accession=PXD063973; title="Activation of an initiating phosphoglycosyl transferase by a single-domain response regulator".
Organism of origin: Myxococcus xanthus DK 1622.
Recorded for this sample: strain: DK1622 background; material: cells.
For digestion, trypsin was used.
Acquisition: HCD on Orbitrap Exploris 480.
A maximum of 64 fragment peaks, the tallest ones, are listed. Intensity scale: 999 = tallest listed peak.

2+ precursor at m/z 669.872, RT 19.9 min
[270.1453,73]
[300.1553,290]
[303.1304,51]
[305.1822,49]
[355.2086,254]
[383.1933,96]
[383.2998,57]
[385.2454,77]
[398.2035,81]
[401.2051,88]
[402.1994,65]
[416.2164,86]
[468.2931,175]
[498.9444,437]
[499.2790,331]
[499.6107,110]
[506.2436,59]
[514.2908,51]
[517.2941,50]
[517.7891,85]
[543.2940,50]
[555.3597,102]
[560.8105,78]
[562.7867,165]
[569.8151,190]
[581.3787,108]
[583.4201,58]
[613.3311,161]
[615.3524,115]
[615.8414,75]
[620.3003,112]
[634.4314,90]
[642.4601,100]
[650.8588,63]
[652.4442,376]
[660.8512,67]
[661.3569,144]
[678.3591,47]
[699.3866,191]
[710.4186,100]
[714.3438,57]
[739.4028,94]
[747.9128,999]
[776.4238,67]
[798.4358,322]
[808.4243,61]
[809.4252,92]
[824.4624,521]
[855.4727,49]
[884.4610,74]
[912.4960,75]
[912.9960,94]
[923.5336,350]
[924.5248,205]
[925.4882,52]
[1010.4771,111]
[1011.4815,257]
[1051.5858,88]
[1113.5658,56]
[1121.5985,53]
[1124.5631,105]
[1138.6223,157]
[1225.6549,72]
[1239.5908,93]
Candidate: LSSQVNEILHAK (confident)
Modified residues: none
Formula: C58H99N17O19
Bonds covered: 10 of 11
Protein: Type VI secretion protein (MXAN_4808, Q1D304)
Position in protein: 78-89
Protein's organism: Myxococcus xanthus
Measured neutral mass: 1337.729 Da
Peak labels:
mz,ion
824.4624,y_7
923.5336,y_8
355.2086,y_3
569.8151,y_10 2+
468.2931,y_4
613.3311,y_11 2+
1138.6223,y_10
661.3569,precursor-NH3 2+
581.3787,y_5
710.4186,y_6
1051.5858,y_9
416.2164,b_4
517.7891,y_9-NH3 2+
398.2035,b_4-H2O
560.8105,y_10-H2O 2+
270.1453,b_3-H2O
1225.6549,y_11
402.1994,int. SSQV
1121.5985,b_10
303.1304,int. SSQ
517.2941,y_9-H2O 2+